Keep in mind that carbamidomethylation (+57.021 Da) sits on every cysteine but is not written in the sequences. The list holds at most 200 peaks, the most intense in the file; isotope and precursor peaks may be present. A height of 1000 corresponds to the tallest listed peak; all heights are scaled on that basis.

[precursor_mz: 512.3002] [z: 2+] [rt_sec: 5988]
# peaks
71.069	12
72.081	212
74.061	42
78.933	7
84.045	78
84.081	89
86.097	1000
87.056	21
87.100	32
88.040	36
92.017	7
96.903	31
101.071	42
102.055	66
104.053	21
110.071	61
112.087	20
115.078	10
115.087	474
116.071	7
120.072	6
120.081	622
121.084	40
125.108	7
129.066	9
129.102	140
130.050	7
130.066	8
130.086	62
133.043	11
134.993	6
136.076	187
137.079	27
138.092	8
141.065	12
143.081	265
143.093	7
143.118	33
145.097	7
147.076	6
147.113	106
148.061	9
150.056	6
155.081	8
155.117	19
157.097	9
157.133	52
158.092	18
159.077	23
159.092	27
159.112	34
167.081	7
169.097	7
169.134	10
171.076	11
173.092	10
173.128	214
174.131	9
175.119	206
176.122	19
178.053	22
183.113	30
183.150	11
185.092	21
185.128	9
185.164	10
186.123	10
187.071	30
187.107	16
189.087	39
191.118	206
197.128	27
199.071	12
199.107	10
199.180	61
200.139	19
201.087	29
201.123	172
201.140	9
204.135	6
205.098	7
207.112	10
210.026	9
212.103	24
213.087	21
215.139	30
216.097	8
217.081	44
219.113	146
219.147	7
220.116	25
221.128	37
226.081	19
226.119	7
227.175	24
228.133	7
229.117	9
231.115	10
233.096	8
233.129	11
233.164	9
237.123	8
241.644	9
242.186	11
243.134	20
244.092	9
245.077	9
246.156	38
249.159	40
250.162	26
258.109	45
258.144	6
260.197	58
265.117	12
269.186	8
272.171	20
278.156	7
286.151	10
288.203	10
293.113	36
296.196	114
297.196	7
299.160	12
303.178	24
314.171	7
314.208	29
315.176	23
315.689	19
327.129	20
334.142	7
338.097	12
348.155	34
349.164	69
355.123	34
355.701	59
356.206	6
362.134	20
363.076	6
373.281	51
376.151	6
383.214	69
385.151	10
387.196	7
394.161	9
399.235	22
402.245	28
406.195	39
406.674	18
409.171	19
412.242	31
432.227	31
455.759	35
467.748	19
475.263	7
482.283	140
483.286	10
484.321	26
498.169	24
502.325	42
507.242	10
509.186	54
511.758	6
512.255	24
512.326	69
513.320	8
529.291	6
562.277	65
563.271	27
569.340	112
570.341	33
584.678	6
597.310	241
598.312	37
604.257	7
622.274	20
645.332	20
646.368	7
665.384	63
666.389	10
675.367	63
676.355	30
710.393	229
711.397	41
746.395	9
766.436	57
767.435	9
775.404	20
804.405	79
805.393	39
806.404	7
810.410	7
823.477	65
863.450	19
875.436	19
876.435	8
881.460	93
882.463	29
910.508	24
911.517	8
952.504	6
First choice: LSILDVHAR
How sure: confident, 99%
Formula: C45H78N14O13 | Calculated mass: 1022.5873 Da | Precursor error: -1.4 ppm | Bonds covered: 8 of 8 | Stretches of unproven order: none
Explained peaks: 72.081 is immonium V; 86.097 is immonium L/I; 87.100 is immonium L/I 13C; 88.040 is immonium D; 110.071 is immonium H; 112.087 is immonium R-NH3; 158.092 is y(1)-NH3; 173.128 is a(2); 174.131 is a(2) 13C; 175.119 is y(1); 176.122 is y(1) 13C; 183.113 is b(2)-H2O; 201.123 is b(2); 233.129 is y(4)-NH3^2; 241.644 is y(4)^2; 246.156 is y(2); 296.196 is b(3)-H2O; 299.160 is y(5)^2; 314.208 is b(3); 355.701 is y(6)^2; 356.206 is y(6)^2 13C; 383.214 is y(3); 412.242 is y(7)^2; 455.759 is y(8)^2; 482.283 is y(4); 483.286 is y(4) 13C; 597.310 is y(5); 598.312 is y(5) 13C; 710.393 is y(6); 711.397 is y(6) 13C; 823.477 is y(7); 910.508 is y(8); 911.517 is y(8) 13C
Probable co-eluting peptide: AADTYELLK (2+), giving 143.081 is b(2); 147.113 is y(1); 258.109 is b(3); 260.197 is y(2); 373.281 is y(3); 502.325 is y(4); 665.384 is y(5); 766.436 is y(6); 881.460 is y(7); 952.504 is y(8)

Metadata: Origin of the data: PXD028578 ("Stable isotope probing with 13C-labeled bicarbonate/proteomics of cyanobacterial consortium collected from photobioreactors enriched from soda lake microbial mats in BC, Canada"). The sample material stems from Phormidium sp. OSCR. Conditions of this sample: material: cell pellet; treatment: 13C-bicarbonate (2% 13C); setting: stirred photobioreactor, 16:8 h light:dark. Digestion of the proteins employed trypsin. The instrument in this experiment was Q Exactive; ions were fragmented by HCD.